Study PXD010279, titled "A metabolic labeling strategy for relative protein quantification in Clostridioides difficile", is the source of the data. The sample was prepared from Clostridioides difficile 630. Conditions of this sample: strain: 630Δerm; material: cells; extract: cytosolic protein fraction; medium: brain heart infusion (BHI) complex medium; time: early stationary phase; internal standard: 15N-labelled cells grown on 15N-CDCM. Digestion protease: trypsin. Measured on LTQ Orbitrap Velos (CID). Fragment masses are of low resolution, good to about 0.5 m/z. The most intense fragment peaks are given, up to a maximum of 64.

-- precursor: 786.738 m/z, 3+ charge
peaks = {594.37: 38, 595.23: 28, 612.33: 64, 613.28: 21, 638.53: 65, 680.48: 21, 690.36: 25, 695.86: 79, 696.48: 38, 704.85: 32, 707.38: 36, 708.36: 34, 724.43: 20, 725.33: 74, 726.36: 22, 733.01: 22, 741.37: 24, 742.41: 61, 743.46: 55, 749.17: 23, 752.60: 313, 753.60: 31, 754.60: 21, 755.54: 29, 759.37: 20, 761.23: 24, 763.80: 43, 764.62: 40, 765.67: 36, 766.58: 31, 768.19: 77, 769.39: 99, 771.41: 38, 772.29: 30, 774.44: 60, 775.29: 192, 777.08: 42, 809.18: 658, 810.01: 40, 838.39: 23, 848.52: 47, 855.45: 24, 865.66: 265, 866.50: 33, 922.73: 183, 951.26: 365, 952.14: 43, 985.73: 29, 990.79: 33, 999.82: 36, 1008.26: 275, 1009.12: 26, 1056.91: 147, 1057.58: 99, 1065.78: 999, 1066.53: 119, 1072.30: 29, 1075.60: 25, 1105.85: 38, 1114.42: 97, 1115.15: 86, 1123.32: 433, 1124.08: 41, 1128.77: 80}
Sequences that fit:
  LDDNGNIILDSINISKEDLEK - 99%
Molecular formula: C100H168N26O39; Monoisotopic mass: 2357.1962 Da; Intensity explained: 65%; Cleavages seen: 10 of 20; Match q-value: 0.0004; Source protein: Glutamine--fructose-6-phosphate aminotransferase [isomerizing] (glmS, Q18CK9); Protein's organism: Clostridioides difficile; Neutral mass: 2357.192 Da; Residues whose order the peaks leave open: L9-I12, N13-I14, S15-K21
Interpreted peaks: y7 (848.52), y9 (1075.60), y13++ (752.60), y14++ (809.18), y15++ (865.66), y16++ (922.73), y17++ (951.26), y18++ (1008.26), y19++ (1065.78), y20++ (1123.32), b7 (742.41), b8 (855.45), y9-H2O (1057.58), y19-H2O++ or y19-NH3++ (1056.91), y20-H2O++ or y20-NH3++ (1114.42)